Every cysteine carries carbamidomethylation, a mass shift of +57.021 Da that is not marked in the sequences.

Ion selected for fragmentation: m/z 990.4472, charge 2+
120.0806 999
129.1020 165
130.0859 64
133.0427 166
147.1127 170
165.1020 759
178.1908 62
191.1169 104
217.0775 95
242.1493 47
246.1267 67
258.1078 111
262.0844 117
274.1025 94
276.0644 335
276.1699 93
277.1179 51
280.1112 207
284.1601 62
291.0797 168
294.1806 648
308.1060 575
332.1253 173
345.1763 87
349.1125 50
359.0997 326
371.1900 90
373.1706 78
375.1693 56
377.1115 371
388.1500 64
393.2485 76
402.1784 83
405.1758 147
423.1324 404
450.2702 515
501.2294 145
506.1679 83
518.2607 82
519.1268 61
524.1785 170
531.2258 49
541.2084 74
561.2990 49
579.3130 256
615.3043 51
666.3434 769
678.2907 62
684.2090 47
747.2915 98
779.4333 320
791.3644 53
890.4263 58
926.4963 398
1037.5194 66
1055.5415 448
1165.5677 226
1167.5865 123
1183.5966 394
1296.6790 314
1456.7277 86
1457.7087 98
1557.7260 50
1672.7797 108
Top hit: FCDTCLQEFLSEGVFK, very strong
PTMs: only the fixed ones; Chemical formula: C88H130N20O28S2; Theoretical neutral mass: 1978.8805 Da; Mass error: -0.3 ppm; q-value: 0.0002; Neutral mass: 1978.880 Da; Residues whose order the peaks leave open: F1-C2
Matched peaks:
immonium F 120.0806
y1-H2O 129.1020
y1-NH3 130.0859
immonium C(cam) 133.0427
y1 147.1127
int. LQ 242.1493
int. QE 258.1078
int. TC 262.0844
int. SEG 274.1025
int. CD 276.0644
y2-H2O 276.1699
int. EF 277.1179
a2 280.1112
y2 294.1806
b2 308.1060
int. CDT-H2O 359.0997
int. LQE 371.1900
int. SEGV 373.1706
int. TCL 375.1693
int. CDT 377.1115
y3 393.2485
int. CLQ 402.1784
int. QEF 405.1758
b3 423.1324
y4 450.2702
b4-H2O 506.1679
int. LQEF 518.2607
b4 524.1785
int. CLQE 531.2258
y5-H2O 561.2990
y5 579.3130
y6 666.3434
b5 684.2090
y7 779.4333
y8 926.4963
y9-H2O 1037.5194
y9 1055.5415
y10 1183.5966
y11 1296.6790
y14 1672.7797

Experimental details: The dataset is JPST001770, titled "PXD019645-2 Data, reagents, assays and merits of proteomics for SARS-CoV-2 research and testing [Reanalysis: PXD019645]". Protease used: trypsin. Spectrometer: Orbitrap Fusion Lumos.